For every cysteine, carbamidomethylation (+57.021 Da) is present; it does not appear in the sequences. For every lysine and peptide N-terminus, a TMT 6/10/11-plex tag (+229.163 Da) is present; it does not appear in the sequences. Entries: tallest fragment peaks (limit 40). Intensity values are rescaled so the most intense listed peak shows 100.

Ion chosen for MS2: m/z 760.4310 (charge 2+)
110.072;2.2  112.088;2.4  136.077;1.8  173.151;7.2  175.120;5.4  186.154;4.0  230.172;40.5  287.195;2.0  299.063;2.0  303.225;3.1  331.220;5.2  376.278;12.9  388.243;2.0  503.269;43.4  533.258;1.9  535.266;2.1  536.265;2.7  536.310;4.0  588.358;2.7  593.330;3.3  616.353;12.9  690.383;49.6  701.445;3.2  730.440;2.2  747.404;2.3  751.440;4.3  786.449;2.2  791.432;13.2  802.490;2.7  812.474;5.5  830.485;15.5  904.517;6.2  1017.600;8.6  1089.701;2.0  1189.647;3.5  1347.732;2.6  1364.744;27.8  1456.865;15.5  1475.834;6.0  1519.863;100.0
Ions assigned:
m/z 376.278: y1 +K
m/z 536.310: y2 +C
m/z 593.330: y3 +G
m/z 690.383: y4 +P
m/z 791.432: y5 +T
m/z 904.517: y6 +L
m/z 1017.600: y7 +I
m/z 1189.647: y9 +GD
m/z 331.220: b1 +T
m/z 388.243: b2 +G
m/z 503.269: b3 +D
m/z 616.353: b4 +I
m/z 830.485: b6 +LT
m/z 812.474: b6-18
m/z 303.225: a1
m/z 588.358: a4
m/z 802.490: a6
m/z 1519.863: precursor
m/z 230.172: cleaved tag
Best hit: TGDILTPGCK - very high, 99%
Mods: only the fixed ones
Elemental formula: C60[13C]8H116N14[15N]2O20S
Calculated monoisotopic mass: 1518.8482 Da
Taxon: Cupriavidus necator
Measured neutral mass: 1518.847 Da
Residues the ladder does not order: none

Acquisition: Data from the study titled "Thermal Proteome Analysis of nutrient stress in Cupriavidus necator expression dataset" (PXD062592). The biological source of the sample is Cupriavidus necator H16. Recorded for this sample: strain: H16; material: cells. Proteolysis was carried out with trypsin. Tandem mass spectra were obtained on Q Exactive. Fragment peaks have been charge-reduced to 1+ wherever their charge could be determined.